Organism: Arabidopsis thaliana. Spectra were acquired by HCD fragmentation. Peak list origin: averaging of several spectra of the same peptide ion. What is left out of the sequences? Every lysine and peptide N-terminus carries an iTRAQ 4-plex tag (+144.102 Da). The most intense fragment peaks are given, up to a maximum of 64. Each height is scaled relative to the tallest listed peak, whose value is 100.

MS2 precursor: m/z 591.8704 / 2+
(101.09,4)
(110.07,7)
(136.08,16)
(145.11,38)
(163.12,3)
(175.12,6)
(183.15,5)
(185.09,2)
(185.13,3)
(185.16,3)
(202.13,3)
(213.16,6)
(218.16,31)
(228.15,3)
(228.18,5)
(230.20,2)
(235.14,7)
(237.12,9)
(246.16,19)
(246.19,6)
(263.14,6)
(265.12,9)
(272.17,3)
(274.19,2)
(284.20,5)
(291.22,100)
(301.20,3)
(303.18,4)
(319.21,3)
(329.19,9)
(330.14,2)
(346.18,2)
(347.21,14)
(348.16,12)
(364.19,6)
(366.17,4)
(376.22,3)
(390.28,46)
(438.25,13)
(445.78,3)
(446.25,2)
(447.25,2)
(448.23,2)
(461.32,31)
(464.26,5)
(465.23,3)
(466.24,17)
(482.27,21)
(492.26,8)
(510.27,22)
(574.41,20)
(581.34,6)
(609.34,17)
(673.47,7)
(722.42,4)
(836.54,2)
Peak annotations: immonium Y (136.08); whole tag (145.11); int. LA (185.13); int. VL-CO (185.16); int. VL (213.16); a1+ (218.16); int. YV-CO (235.14); int. TY-CO (237.12); b1+ (246.16); int. YV (263.14); int. TY (265.12); y1-NH3+ (274.19); int. VLA (284.20); y1+ (291.22); a2+ (319.21); b2-H2O+ (329.19); int. TYV-H2O (346.18); b2+ (347.21); int. TYV (364.19); int. YVL (376.22); y2+ (390.28); y3+ (461.32); a3+ (482.27); b3-H2O+ (492.26); b3+ (510.27); y4+ (574.41); a4+ (581.34); b4+ (609.34); y5+ (673.47); b5+ (722.42); y6+ (836.54)
Best candidate: TTYVLAVK
Probability correct: 0.99
Chemical formula: C50[13C]6H95N11[15N]2O14 | Intensity explained: 80% | Species: Arabidopsis thaliana | Residues the ladder does not order: none